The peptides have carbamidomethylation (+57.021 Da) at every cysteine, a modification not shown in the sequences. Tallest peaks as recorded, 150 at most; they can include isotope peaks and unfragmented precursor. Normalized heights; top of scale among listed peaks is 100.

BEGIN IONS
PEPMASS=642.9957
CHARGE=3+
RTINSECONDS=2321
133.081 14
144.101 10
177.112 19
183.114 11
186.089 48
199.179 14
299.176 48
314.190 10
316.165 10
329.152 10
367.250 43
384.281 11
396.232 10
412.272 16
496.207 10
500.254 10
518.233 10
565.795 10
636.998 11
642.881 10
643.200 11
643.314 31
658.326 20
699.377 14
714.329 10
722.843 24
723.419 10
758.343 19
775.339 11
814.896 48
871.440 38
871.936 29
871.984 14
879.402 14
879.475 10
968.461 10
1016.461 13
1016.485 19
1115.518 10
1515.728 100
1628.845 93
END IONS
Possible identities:
  ANLLAEWLHDAM[Oxidation]AGLGTK (prob. 0.90)
Modifications: oxidation on M12 | Molecular formula: C85H135N23O26S | Error: -0.9 ppm | Matched intensity: 46% | Cleavages seen: 6 of 17 | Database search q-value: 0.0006 | Protein: Annexin (T265_08894, A0A074ZC71) | Position in protein: 319-336 | Protein's organism: Opisthorchis viverrini | Measured neutral mass: 1925.965 Da
Assigned peaks: b2 = 186.089; b3 = 299.176; int LAEW = 500.254; p-H2O^3 = 636.998; y12^2 = 658.326; y13-NH3^2 = 714.329; y13^2 = 722.843; y15^2 = 814.896; y16^2 = 871.440; y16^2 iso1 = 871.936; y10 = 1016.485; y14 = 1515.728

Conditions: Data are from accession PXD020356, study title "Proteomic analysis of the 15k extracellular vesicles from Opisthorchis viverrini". Species of origin: Opisthorchis viverrini. Conditions of this sample: material: extracellular vesicles pelleting at 15,000 g (microvesicles); extract: EV cargo (luminal) proteins. The protein sample was treated with trypsin for digestion. Source instrument: TripleTOF 6600.